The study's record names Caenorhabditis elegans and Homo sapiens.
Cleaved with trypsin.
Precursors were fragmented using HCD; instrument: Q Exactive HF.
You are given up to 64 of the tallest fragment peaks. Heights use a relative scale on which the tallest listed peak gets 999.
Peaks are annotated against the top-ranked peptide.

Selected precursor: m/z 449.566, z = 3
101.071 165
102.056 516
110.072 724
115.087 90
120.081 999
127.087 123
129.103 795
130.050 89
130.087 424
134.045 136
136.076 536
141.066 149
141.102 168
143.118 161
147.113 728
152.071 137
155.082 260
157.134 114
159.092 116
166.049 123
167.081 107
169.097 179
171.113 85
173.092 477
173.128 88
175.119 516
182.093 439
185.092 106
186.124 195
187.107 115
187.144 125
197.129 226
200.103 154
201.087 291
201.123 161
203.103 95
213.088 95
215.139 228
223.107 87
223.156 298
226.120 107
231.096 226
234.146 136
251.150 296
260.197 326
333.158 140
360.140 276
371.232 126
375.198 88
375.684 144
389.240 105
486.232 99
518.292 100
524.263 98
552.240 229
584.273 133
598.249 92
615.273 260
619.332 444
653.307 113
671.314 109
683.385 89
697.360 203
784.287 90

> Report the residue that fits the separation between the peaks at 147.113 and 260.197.
The difference is 113.084, which corresponds to leucine or isoleucine (L/I), residue mass 113.084.

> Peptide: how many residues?
Peptide length = 11 residues.

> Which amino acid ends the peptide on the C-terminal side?
It is lysine (K).

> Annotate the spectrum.
147.113 (y1), 260.197 (y2), 389.240 (y3), 619.332 (y5), 486.232 (b4), 615.273 (b5), 129.103 (y1-H2O), 130.087 (y1-NH3), 371.232 (y3-H2O), 226.120 (b2-NH3), 598.249 (b5-NH3), 101.071 (Imm-Q), 102.056 (Imm-E)

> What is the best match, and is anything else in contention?
KNDQEITEELK
Probability correct: 99%

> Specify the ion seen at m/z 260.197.
It is y2 at m/z 260.197: the last 2 residues (LK), charge 1+.